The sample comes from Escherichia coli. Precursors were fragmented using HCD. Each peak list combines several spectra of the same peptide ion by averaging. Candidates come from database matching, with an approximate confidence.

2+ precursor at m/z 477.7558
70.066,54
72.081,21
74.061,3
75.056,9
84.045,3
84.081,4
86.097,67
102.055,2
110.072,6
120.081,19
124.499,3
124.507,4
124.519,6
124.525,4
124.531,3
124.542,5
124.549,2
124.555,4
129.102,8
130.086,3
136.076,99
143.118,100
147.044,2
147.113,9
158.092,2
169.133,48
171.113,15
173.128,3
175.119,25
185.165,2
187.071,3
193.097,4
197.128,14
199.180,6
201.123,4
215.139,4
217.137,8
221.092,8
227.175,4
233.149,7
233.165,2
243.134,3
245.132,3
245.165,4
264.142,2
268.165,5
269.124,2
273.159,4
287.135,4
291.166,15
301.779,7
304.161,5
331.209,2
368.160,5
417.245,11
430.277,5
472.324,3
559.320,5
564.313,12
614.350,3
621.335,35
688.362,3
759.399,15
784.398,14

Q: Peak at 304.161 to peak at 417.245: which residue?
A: A difference of 113.084 is observed; it matches leucine or isoleucine (L/I), residue mass 113.084.

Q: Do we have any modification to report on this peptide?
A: Modifications to report: none.

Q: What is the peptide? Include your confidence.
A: GIYGFIER (99%)

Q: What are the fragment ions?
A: {"84.045": "immonium E-H2O", "86.097": "immonium L/I", "102.055": "immonium E", "120.081": "immonium F", "136.076": "immonium Y", "143.118": "a2", "158.092": "y1-NH3", "171.113": "b2", "175.119": "y1", "193.097": "YG-CO internal", "215.139": "IE-CO internal", "221.092": "YG internal", "243.134": "IE internal", "287.135": "y2-NH3", "304.161": "y2", "368.160": "YGF internal", "417.245": "y3", "564.313": "y4", "621.335": "y5", "784.398": "y6"}

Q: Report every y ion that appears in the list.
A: y1, y2, y3, y4, y5 and y6.